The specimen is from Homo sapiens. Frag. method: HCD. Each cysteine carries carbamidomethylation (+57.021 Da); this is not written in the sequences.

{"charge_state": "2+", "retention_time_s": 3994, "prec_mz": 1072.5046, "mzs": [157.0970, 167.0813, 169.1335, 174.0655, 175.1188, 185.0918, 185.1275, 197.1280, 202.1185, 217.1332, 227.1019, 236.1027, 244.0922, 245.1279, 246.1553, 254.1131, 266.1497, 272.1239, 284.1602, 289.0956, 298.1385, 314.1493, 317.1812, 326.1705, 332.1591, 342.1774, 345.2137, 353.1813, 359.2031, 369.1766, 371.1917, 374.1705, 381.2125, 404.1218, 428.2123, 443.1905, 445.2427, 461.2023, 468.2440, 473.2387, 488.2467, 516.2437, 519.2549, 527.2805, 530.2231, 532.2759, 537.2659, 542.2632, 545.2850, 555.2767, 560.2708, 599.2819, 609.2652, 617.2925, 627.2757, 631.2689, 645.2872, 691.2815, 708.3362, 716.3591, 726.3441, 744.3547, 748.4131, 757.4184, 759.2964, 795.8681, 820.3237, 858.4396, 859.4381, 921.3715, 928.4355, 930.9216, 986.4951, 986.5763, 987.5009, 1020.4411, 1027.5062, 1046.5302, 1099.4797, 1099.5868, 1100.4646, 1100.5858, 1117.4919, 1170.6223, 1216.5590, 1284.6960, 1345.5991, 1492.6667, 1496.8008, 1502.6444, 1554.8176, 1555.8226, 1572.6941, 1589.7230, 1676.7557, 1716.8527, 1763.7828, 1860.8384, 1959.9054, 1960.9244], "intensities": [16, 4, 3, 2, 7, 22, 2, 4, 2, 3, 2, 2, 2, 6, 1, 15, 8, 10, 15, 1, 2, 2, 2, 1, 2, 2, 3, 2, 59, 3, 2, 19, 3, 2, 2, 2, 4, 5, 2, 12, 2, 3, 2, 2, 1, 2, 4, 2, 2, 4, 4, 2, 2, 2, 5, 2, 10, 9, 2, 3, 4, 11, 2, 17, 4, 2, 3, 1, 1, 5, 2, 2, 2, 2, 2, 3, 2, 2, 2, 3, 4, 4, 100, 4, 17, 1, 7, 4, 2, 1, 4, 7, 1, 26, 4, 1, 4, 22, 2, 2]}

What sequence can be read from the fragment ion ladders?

Converting the precursor at m/z 1072.5046 (2+) to neutral mass gives 2142.995 Da.

Stepping through the y ions from the C-terminus, beginning from water plus a proton (19.018):
y1 175.1188: +156.1010 = R
y3 359.2031: +184.0843 = a gap that could be P + S
y 691.2815: +332.0784 = a gap that this step does not resolve
y 820.3237: +129.0422 = E
y 921.3715: +101.0478 = T
y 1020.4411: +99.0696 = V
y 1117.4919: +97.0508 = P
y 1216.5590: +99.0671 = V
y 1345.5991: +129.0401 = a mass that would fit E
y 1492.6667: +147.0676 = F
y 1589.7230: +97.0563 = P
y 1676.7557: +87.0327 = S
y 1763.7828: +87.0271 = S
y 1860.8384: +97.0556 = P
y 1959.9054: +99.0670 = V
Last y ion to whole peptide (MH+): 184.10 = a gap that could be P + S

Beginning at a proton (1.007), read the b ions from the N-terminus:
b2 185.0918: +184.0845 = a gap that could be P + S
b3 284.1602: +99.0684 = V
b4 381.2125: +97.0523 = P
b5 468.2440: +87.0315 = S
b6 555.2767: +87.0327 = S
b 928.4355: +373.1588 = a gap that this step does not resolve
b 1027.5062: +99.0707 = V

These steps get as far as {184.0845}VPSSPF{129.0401}VPVTE{332.0784}{184.0843}R, leaving the gaps open.

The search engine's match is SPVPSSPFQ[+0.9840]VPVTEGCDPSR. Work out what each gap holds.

Gap 184.0845 -> SP (184.085)
Gap 129.0401 -> Q[+0.9840] (129.043)
Gap 332.0784 -> GC[+57.0215]D (332.079)
Gap 184.0843 -> PS (184.085)
Its calculated mass is 2142.989 Da, and the precursor gives 2142.995.

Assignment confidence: almost certain, 99%
Annotation:
1117.4919	y10
359.2031	y3
1589.7230	y14
185.0918	b2
1860.8384	y17
374.1705	int. PFQ[+0.9840]
1216.5590	y11
157.0970	a2
284.1602	b3
254.1131	int. PSS-H2O
473.2387	int. PFQ[+0.9840]V
645.2872	int. PSSPFQ[+0.9840]
272.1239	int. PSS
691.2815	y6
266.1497	b3-H2O
1345.5991	y12
175.1188	y1
245.1279	int. PF
921.3715	y8
461.2023	int. SPFQ[+0.9840]
537.2659	b6-H2O
167.0813	b2-H2O
1492.6667	y13
1676.7557	y15
1763.7828	y16
197.1280	int. PV
1100.4646	y10-NH3
555.2767	b6
381.2125	b4
217.1332	int. PF-CO
369.1766	int. PSSP
516.2437	int. PSSPF
169.1335	int. PV-CO
820.3237	y7
1020.4411	y9
332.1591	int. SPF
468.2440	b5
314.1493	int. SPF-H2O
1027.5062	b10
1960.9244	y18 isotope
930.9216	y17++
371.1917	int. VPSS
928.4355	b9
527.2805	a6
1099.4797	y10-H2O
1959.9054	y18
342.1774	y3-NH3
1572.6941	y14-NH3
326.1705	int. Q[+0.9840]VP